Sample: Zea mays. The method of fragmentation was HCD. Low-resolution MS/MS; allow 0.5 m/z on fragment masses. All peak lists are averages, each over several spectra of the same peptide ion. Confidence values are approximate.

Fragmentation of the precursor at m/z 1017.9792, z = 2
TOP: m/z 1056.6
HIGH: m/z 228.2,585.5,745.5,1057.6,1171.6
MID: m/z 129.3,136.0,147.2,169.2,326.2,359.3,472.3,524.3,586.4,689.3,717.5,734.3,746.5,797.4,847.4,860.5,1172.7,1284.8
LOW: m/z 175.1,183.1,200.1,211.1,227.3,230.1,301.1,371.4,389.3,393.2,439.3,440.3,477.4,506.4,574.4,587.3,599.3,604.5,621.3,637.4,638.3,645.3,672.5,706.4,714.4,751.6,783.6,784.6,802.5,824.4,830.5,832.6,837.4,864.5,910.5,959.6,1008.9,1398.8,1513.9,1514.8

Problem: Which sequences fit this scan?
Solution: LNMYDNIDPVDC[+57.0215]PVELK
Posterior probability: 0.99
Alternative assignments: n/a

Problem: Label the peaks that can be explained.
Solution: 147.2 y1 | 389.3 y3 | 585.5 y5 | 745.5 y6 | 860.5 y7 | 959.6 y8 | 1056.6 y9 | 1171.6 y10 | 1284.8 y11 | 1398.8 y12 | 1513.9 y13 | 228.2 b2 | 359.3 b3 | 637.4 b5 | 751.6 b6 | 864.5 b7 | 371.4 y3-H2O | 211.1 b2-NH3 | 734.3 b6-NH3 | 847.4 b7-NH3 | 200.1 a2 | 746.5 y6 isotope | 1057.6 y9 isotope | 1172.7 y10 isotope | 1514.8 y13 isotope

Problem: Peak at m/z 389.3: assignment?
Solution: Peak at m/z 389.3, assigned y3: the last 3 residues (ELK), charge 1+.

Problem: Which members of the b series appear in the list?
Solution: b2, b3, b5, b6 and b7.

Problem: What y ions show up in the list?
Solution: y1, y3, y5, y6, y7, y8, y9, y10, y11, y12 and y13.